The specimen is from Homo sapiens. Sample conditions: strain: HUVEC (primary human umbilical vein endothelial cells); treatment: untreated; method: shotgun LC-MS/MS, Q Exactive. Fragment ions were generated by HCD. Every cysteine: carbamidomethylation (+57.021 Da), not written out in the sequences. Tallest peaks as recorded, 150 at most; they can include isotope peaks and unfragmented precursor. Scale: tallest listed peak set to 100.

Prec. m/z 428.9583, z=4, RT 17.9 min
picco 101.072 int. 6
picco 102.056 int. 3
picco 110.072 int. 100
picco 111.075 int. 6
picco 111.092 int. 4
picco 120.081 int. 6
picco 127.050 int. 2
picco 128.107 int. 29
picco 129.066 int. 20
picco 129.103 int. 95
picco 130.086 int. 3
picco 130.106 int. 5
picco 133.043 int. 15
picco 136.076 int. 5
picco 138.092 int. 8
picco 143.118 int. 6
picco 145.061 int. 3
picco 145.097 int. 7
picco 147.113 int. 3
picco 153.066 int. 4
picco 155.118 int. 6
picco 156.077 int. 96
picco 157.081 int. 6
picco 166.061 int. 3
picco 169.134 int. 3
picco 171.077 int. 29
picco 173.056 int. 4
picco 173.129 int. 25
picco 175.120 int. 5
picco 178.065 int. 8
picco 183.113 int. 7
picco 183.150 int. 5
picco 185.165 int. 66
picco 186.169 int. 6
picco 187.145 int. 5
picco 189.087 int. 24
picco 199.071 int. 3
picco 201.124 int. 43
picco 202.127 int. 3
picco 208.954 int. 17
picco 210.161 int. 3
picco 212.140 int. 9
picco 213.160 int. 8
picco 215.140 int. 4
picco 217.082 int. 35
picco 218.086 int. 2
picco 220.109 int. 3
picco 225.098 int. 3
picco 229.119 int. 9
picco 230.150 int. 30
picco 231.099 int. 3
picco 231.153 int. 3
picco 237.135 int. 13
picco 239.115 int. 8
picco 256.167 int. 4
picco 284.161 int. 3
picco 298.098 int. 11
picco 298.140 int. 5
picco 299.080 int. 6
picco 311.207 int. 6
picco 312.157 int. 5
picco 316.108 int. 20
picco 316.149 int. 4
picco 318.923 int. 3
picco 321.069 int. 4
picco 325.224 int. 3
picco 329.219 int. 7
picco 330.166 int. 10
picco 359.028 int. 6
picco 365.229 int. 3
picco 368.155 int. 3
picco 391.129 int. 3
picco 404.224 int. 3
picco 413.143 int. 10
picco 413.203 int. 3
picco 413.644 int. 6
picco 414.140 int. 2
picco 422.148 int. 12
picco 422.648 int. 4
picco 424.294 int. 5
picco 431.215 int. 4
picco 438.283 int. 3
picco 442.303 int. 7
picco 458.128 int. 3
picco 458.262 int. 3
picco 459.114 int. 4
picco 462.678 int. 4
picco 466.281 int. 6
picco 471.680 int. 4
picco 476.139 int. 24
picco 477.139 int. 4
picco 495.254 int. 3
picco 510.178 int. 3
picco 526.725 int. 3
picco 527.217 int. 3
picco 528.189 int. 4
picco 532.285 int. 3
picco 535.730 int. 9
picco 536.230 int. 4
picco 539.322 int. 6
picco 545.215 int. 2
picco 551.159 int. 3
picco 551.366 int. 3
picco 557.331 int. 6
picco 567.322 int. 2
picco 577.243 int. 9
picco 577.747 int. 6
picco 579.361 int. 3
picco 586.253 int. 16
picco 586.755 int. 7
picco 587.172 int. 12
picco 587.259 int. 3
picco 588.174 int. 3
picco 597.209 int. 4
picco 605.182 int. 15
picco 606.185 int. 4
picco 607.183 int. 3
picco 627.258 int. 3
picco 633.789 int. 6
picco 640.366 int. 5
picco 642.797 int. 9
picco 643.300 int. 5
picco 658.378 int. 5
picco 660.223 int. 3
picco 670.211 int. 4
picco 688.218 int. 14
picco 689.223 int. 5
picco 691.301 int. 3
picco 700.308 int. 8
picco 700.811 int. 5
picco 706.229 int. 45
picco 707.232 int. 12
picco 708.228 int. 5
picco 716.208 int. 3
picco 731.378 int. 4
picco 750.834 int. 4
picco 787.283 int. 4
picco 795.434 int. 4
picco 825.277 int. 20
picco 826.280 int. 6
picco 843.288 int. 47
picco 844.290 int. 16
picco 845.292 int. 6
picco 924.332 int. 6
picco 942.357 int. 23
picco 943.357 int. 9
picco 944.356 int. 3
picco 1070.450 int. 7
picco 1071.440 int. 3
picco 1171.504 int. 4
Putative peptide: LVTDLTKVHTECCH - 99%
Calculated monoisotopic mass: 1711.8022 Da
Error: +1.1 ppm
Share of listed intensity explained: 72%
Bond coverage: 12 of 13
Source protein: Albumin (ALB, P02768)
Residues: 258-271
Protein's organism: Homo sapiens
Neutral mass: 1711.804 Da
Identified fragments:
  110.072 imm. H
  156.077 y1
  185.165 a2
  843.288 y6
  706.229 y5
  201.124 VT internal
  217.082 TD internal
  230.150 TK internal
  173.129 VT-CO internal
  476.139 y3
  189.087 TD-CO internal
  942.357 y7
  316.108 y2
  825.277 y6-H2O
  844.290 y6 M+1
  586.253 y9^2
  133.043 imm. C(cam)
  605.182 y4
  688.218 y5-H2O
  237.135 VH internal
  587.172 y4-H2O
  707.232 y5 M+1
  422.148 y6^2
  298.098 y2-H2O
  413.143 y6-H2O^2
  330.166 TDL internal
  642.797 y10^2
  229.119 DL internal
  943.357 y7 M+1
  535.730 y8^2
  212.140 TK-H2O internal
  577.243 y9-H2O^2
  239.115 HT internal
  213.160 b2
  700.308 y11^2
  329.219 TKV internal
  442.303 LTKV internal
  1070.450 y8
  183.113 VT-H2O internal
  586.755 y9^2 M+1
  845.292 y6 M+2
  826.280 y6-H2O M+1
  577.747 y9-H2O^2 M+1
  466.281 TKVH internal
  311.207 TKV-H2O internal
  157.081 y1 M+1
  111.075 imm. H M+1
  186.169 a2 M+1
  633.789 y10-H2O^2
  413.644 y6-H2O^2 M+1
  298.140 VTD-H2O internal
  187.145 LT-CO internal
  689.223 y5-H2O M+1
  700.811 y11^2 M+1
  643.300 y10^2 M+1
  312.157 TDL-H2O internal
  477.139 y3 M+1
  462.678 y7-H2O^2
  321.069 CC internal
  215.140 LT internal
  1171.504 y9
  471.680 y7^2
  316.149 VTD internal
  528.189 HTEC internal
  431.215 TDLT internal
  422.648 y6^2 M+1
  536.230 y8^2 M+1
  606.185 y4 M+1
  750.834 y12^2
  231.099 TE internal
  202.127 VT internal M+1
  365.229 KVH internal
  368.155 HTE internal
  944.356 y7 M+2
  199.071 TD-H2O internal
  102.056 imm. E
  391.129 TEC internal
  527.217 y8-NH3^2
  231.153 TK internal M+1
  691.301 y11-H2O^2
  551.159 TECC internal
  587.259 y9^2 M+2
  526.725 y8-H2O^2
  458.128 y3-H2O
  458.262 DLTK internal
  588.174 y4-H2O M+1
  607.183 y4 M+2
  218.086 TD internal M+1